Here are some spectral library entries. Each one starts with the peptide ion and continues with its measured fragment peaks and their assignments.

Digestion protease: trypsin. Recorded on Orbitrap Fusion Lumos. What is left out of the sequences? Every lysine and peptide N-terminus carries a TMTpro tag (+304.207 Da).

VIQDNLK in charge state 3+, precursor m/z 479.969
- 185.056 | 3
- 200.139 | 2
- 226.814 | 6
- 226.830 | 6
- 227.066 | 5
- 230.077 | 3 int(DN)
- 230.170 | 7
- 242.150 | 3 int(IQ)
- 244.092 | 3 int(QD)
- 259.187 | 2
- 299.061 | 4
- 301.058 | 7
- 305.214 | 15 whole tag
- 341.109 | 2
- 355.071 | 3
- 357.067 | 7
- 376.288 | 18 a1
- 388.287 | 7
- 391.161 | 2
- 403.282 | 3
- 404.283 | 100 b1
- 450.317 | 2
- 451.320 | 72 y1
- 461.304 | 2
- 489.373 | 5 a2
- 516.369 | 2
- 517.367 | 55 b2
- 534.393 | 5
- 540.293 | 2
- 546.393 | 1 y2-H2O
- 564.403 | 14 y2
- 567.310 | 1
- 574.387 | 2
- 617.430 | 1 a3
- 645.425 | 10 b3
- 661.421 | 3 y3-NH3
- 674.410 | 1
- 678.449 | 5 y3
- 743.426 | 1 b4-NH3
- 745.355 | 2
- 760.451 | 13 b4
- 776.448 | 8 y4-NH3
- 788.454 | 1
- 793.471 | 3 y4
- 798.390 | 2
- 804.413 | 2
- 846.498 | 2 a5
- 856.481 | 1 b5-H2O
- 857.469 | 2 b5-NH3
- 869.473 | 1
- 874.495 | 9 b5
- 887.480 | 4
- 1116.073 | 1
- 1150.282 | 1
P(correct): 99%

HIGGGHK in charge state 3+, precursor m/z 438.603
- 110.071 | 31 immonium H
- 167.092 | 7
- 207.643 | 13
- 221.640 | 10 b1++
- 226.822 | 24
- 230.170 | 9
- 248.194 | 4
- 278.183 | 4 b2++
- 281.135 | 8
- 287.156 | 5
- 294.693 | 35 y2++
- 305.214 | 23 whole tag
- 306.694 | 6 b3++
- 309.131 | 6 int(GGGH)
- 323.204 | 10 y3++
- 335.204 | 8 b4++
- 351.715 | 9 y4++
- 363.715 | 8 b5++
- 380.225 | 23 y5++
- 388.288 | 16
- 394.220 | 6
- 414.279 | 36 a1
- 418.246 | 28
- 432.246 | 6 b6++
- 436.767 | 12 y6++
- 441.246 | 11
- 442.273 | 100 b1
- 451.320 | 78 y1
- 505.296 | 14
- 527.362 | 9 a2
- 542.818 | 9
- 555.359 | 15 b2
- 570.828 | 11
- 578.838 | 21
- 579.340 | 21
- 579.841 | 28
- 588.379 | 12 y2
- 603.322 | 4
- 604.322 | 7
- 612.380 | 11 b3
- 645.400 | 9 y3
- 669.399 | 13 b4
- 698.426 | 6 a5
- 702.351 | 3
- 702.422 | 10 y4
- 716.408 | 3
- 717.409 | 4
- 726.426 | 24 b5
- 745.397 | 3
- 759.444 | 35 y5
- 835.490 | 3 a6
- 855.469 | 2
- 863.481 | 5 b6
- 872.526 | 14 y6
- 881.493 | 3
- 930.512 | 2
- 985.529 | 3
- 987.539 | 4
- 991.529 | 4
- 999.547 | 10
- 1001.555 | 10
- 1003.551 | 16
- 1005.553 | 8
- 1027.549 | 3
P(correct): 99%